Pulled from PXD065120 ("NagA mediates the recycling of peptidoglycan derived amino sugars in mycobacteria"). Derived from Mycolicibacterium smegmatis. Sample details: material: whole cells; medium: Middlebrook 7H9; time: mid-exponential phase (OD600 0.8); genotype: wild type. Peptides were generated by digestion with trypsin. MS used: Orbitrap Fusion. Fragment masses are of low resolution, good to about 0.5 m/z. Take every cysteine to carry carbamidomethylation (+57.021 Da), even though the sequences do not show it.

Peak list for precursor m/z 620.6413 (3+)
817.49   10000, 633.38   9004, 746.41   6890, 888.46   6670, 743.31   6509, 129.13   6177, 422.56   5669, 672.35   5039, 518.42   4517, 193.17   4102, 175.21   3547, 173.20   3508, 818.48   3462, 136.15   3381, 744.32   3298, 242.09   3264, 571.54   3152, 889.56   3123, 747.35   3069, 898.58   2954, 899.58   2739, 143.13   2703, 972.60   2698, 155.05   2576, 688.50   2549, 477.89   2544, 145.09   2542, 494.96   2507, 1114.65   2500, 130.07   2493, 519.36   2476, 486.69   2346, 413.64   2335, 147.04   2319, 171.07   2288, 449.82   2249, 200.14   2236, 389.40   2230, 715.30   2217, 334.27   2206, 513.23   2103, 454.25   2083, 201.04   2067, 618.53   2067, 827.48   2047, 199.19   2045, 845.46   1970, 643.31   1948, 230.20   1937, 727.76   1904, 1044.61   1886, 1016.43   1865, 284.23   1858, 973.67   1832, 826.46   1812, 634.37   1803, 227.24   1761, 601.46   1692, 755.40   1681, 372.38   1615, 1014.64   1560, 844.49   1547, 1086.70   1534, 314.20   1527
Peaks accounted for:
175.21,y1
389.40,y3
518.42,y4
633.38,y5
746.41,y6
817.49,y7
888.46,y8
672.35,b6
743.31,b7
372.38,b7(2+)
844.49,b8
422.56,b8(2+)
972.60,b9
486.69,b9(2+)
1114.65,b11
454.25,b4-18
826.46,b8-18
477.89,b9-18(2+)
173.20,a2
634.37,y5+i
744.32,b7+i
747.35,y6+i
818.48,y7+i
889.56,y8+i
973.67,b9+i
Rank 1: AERDEAATQAALDELTR
Probability: 99%
Mods: none
Precursor mass error: -0.0 ppm
Explained intensity: 51%
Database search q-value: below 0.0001
Taxon: Mycolicibacterium smegmatis
Precursor neutral mass: 1858.902 Da